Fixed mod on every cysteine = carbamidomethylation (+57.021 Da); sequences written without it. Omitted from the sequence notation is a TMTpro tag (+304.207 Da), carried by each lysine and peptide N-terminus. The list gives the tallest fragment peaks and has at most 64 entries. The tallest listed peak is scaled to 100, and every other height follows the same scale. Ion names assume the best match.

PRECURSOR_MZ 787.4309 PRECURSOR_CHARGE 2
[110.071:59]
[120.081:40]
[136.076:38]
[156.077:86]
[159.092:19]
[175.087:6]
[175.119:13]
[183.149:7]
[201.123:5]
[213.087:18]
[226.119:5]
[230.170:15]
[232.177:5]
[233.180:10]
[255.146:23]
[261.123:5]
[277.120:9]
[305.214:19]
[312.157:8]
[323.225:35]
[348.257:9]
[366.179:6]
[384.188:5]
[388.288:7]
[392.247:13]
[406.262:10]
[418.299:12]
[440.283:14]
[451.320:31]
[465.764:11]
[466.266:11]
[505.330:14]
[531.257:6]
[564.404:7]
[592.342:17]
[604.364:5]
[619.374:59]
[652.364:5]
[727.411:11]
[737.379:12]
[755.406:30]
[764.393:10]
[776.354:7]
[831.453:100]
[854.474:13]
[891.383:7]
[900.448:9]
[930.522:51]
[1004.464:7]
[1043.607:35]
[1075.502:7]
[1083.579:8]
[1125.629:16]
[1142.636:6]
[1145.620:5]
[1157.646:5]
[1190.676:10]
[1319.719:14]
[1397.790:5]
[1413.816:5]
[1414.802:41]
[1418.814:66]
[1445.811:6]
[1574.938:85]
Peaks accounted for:
y1 +H: 156.077
y2 +V: 255.146
y3 +E: 384.188
y4 +F: 531.257
b1 +S: 392.247
b2 +I: 505.330
b3 +N: 619.374
b5 +PD: 831.453
b6 +V: 930.522
b7 +L: 1043.607
b8 +F: 1190.676
b9 +E: 1319.719
y3-H2O: 366.179
int(PD): 213.087
int(FE): 277.120
int(PDV): 312.157
H immonium: 110.071
F immonium: 120.081
tag ion: 305.214
Candidate: SINPDVLFEVH (confidence 99%)
Calculated mass: 1572.8472 Da
Error: -0.0 ppm
Matched intensity: 46%
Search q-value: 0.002
Species: Rattus norvegicus
Neutral mass: 1572.847 Da
Specificity: one end was not made by the enzyme

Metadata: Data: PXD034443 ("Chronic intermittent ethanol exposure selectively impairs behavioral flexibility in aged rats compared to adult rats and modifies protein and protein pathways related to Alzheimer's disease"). Sample species: Rattus norvegicus. Peptides were produced with trypsin as the protease. Instrument | Q Exactive HF.